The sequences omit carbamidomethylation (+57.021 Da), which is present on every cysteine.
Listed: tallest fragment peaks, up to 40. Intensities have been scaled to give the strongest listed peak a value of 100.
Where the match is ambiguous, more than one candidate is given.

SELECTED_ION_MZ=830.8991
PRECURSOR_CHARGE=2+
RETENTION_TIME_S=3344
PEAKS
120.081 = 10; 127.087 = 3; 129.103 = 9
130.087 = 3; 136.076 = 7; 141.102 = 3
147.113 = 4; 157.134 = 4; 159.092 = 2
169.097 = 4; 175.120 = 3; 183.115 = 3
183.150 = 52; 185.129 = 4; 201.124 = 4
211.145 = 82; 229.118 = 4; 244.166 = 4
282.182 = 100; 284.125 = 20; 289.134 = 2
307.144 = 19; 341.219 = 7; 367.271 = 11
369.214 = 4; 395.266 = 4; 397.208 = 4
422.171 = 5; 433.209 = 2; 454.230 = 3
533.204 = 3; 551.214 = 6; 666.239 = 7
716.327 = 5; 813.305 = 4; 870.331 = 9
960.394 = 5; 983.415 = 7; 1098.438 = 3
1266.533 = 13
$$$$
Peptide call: PLAIPADLGFDEDCK [99%]
Mods: only the fixed ones
Chemical formula: C73H113N17O25S
Theoretical neutral mass: 1659.7814 Da
Error: +1.3 ppm
Explained intensity: 90%
Cleavages seen: 12 of 14
Cleavage: one end was not made by the enzyme
Order not shown by the fragments: P1-L2, P5-A6
Annotation: y1 (147.11), y2 (307.14), y3 (422.17), y4 (551.21), y5 (666.24), y6 (813.31), y7 (870.33), y8 (983.42), y9 (1098.44), y11 (1266.53), b2 (211.15), b3 (282.18), b4 (395.27), y1-H2O (129.10), y1-NH3 (130.09), y2-H2O (289.13), y4-H2O (533.20), a2 (183.15), a4 (367.27), int PA-CO (141.10), int LA-CO (157.13), int PA (169.10), int LA (185.13), int DL-CO (201.12), int DL (229.12), int PAD (284.13), int IPAD (397.21), int DLGF (433.21), int PADLG (454.23), Imm-F (120.08)

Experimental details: Digested with trypsin. For these spectra the fragmentation method was HCD.